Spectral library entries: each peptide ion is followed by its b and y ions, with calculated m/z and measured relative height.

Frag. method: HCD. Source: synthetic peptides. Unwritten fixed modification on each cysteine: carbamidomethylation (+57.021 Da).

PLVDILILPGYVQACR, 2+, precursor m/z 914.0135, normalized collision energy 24
m/z 211.144 height 7 annotation b2+
m/z 310.213 height 4 annotation b3+
m/z 425.239 height 21 annotation b4+
m/z 534.245 height 3 annotation y4+
m/z 538.324 height 20 annotation b5+
m/z 633.314 height 2 annotation y5+
m/z 651.408 height 28 annotation b6+
m/z 764.492 height 31 annotation b7+
m/z 853.398 height 3 annotation y7+
m/z 877.576 height 20 annotation b8+
m/z 950.451 height 100 annotation y8+
m/z 1063.535 height 39 annotation y9+
m/z 1176.619 height 23 annotation y10+
m/z 1289.703 height 20 annotation y11+
m/z 1402.787 height 4 annotation y12+
m/z 1517.814 height 5 annotation y13+

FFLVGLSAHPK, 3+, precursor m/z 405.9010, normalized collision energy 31
m/z 147.113 height 7 annotation y1+
m/z 244.166 height 41 annotation y2+
m/z 270.150 height 8 annotation y5++
m/z 295.144 height 41 annotation b2+
m/z 326.692 height 3 annotation y6++
m/z 355.203 height 5 annotation y7++
m/z 381.224 height 17 annotation y3+
m/z 404.737 height 9 annotation y8++
m/z 408.228 height 9 annotation b3+
m/z 452.262 height 11 annotation y4+
m/z 461.279 height 2 annotation y9++
m/z 539.294 height 67 annotation y5+
m/z 652.378 height 13 annotation y6+
m/z 709.399 height 100 annotation y7+
m/z 808.468 height 31 annotation y8+
m/z 921.552 height 2 annotation y9+

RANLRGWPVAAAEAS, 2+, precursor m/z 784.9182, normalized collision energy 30
m/z 106.050 height 4 annotation y1+
m/z 177.087 height 7 annotation y2+
m/z 525.801 height 10 annotation b9++
m/z 561.320 height 12 annotation b10++
m/z 596.839 height 11 annotation b11++
m/z 611.374 height 13 annotation b5+
m/z 632.357 height 10 annotation b12++
m/z 696.878 height 100 annotation b13++
m/z 715.362 height 10 annotation y8+
m/z 732.397 height 48 annotation b14++

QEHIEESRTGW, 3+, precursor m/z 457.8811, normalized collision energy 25
m/z 205.097 height 10 annotation y1+
m/z 262.119 height 3 annotation y2+
m/z 319.151 height 2 annotation b5++
m/z 363.166 height 2 annotation y3+
m/z 395.167 height 5 annotation b3+
m/z 489.238 height 2 annotation y8++
m/z 519.267 height 5 annotation y4+
m/z 584.273 height 7 annotation b10++
m/z 606.299 height 17 annotation y5+
m/z 622.289 height 6 annotation y10++
m/z 637.294 height 100 annotation b5+
m/z 735.342 height 15 annotation y6+
m/z 864.385 height 10 annotation y7+
m/z 977.469 height 3 annotation y8+